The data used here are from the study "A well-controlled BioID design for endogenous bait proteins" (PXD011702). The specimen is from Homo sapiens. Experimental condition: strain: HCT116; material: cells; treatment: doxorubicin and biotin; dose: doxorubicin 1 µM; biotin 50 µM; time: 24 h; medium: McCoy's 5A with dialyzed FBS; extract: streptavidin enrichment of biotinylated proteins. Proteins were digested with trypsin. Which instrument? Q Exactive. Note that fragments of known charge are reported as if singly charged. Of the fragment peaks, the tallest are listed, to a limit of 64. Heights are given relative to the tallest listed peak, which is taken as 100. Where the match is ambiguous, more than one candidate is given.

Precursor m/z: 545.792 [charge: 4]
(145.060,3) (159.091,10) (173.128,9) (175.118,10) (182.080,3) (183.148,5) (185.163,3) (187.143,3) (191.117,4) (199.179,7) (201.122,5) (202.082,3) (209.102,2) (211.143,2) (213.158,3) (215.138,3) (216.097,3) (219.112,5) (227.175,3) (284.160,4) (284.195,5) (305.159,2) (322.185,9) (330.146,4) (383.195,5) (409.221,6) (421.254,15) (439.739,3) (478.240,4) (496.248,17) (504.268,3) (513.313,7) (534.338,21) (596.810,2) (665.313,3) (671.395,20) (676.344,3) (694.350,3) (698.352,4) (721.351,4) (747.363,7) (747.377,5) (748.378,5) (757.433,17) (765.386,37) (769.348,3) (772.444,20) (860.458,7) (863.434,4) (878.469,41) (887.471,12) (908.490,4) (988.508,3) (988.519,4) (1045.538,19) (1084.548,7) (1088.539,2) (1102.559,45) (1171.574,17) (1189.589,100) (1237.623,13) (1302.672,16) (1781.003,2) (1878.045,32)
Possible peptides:
1. TVAHSPTALISGGTDTHLVFR (99%)
PTMs: none | Monoisotopic mass: 2179.1386 Da | Explained intensity: 75% | From protein: U3 small nucleolar RNA-associated protein 4 homolog (UTP4, Q969X6) | Precursor neutral mass: 2179.139 Da | Stretches of unproven order: T1-V2, A3-H4, P6-T7
Annotated peaks:
  175.118 y1+
  322.185 y2+
  421.254 y3+
  534.338 y4+
  671.395 y5+
  772.444 y6+
  887.471 y7+
  988.519 y8+
  1045.538 y9+
  1102.559 y10+
  1189.589 y11+
  1302.672 y12+
  201.122 b2+
  409.221 b4+
  496.248 b5+
  694.350 b7+
  765.386 b8+
  383.195 b8++
  878.469 b9+
  439.739 b9++
  305.159 y2-NH3+
  1084.548 y10-H2O+
  1171.574 y11-H2O+
  478.240 b5-H2O+
  676.344 b7-H2O+
  747.377 b8-H2O+
  860.458 b9-H2O+
  173.128 a2+
  145.060 internal-SG
  185.163 internal-LV-CO
  199.179 internal-LI-CO
  202.082 internal-SGG
  209.102 internal-AH
  213.158 internal-LV
  216.097 internal-GGT
  227.175 internal-LI